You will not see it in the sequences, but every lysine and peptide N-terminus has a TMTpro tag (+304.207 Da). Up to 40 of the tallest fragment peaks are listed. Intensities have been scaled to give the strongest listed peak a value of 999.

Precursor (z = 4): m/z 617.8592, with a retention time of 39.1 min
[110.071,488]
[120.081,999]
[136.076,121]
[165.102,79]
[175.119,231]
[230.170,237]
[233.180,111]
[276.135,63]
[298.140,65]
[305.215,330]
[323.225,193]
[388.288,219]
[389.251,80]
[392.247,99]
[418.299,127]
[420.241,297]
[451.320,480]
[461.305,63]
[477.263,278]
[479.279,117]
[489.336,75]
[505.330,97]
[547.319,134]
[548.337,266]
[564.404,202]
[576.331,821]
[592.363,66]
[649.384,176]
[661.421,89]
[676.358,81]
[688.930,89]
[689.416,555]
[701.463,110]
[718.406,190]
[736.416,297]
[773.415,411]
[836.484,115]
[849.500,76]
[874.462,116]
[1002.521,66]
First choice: NGVIFQEGGEKHLK (confidence 0.90)
Chemical formula: C93[13C]21H185N23[15N]6O30 | Calculated monoisotopic mass: 2467.4369 Da | Error: -11.8 ppm | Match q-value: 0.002 | Species: Homo sapiens | Order not fixed by the main ion series: N1-E7, G8-K11
Fragment ions:
[110.071,488] [H immonium]
[120.081,999] [F immonium]
[136.076,121] [?]
[165.102,79] [?]
[175.119,231] [?]
[230.170,237] [?]
[233.180,111] [?]
[276.135,63] [?]
[298.140,65] [?]
[305.215,330] [tag ion]
[323.225,193] [?]
[388.288,219] [?]
[389.251,80] [?]
[392.247,99] [?]
[418.299,127] [?]
[420.241,297] [?]
[451.320,480] [y1]
[461.305,63] [?]
[477.263,278] [?]
[479.279,117] [?]
[489.336,75] [?]
[505.330,97] [?]
[547.319,134] [?]
[548.337,266] [?]
[564.404,202] [y2]
[576.331,821] [?]
[592.363,66] [?]
[649.384,176] [?]
[661.421,89] [?]
[676.358,81] [?]
[688.930,89] [y7 2+]
[689.416,555] [?]
[701.463,110] [y3]
[718.406,190] [?]
[736.416,297] [?]
[773.415,411] [?]
[836.484,115] [?]
[849.500,76] [?]
[874.462,116] [?]
[1002.521,66] [?]

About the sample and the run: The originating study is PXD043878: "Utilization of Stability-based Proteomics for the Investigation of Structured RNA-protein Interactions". Material from Homo sapiens was analysed. The sample: strain: LNCaP; material: nuclear lysate. Proteolytic enzyme: trypsin. Acquired on Orbitrap Exploris 480 with HCD.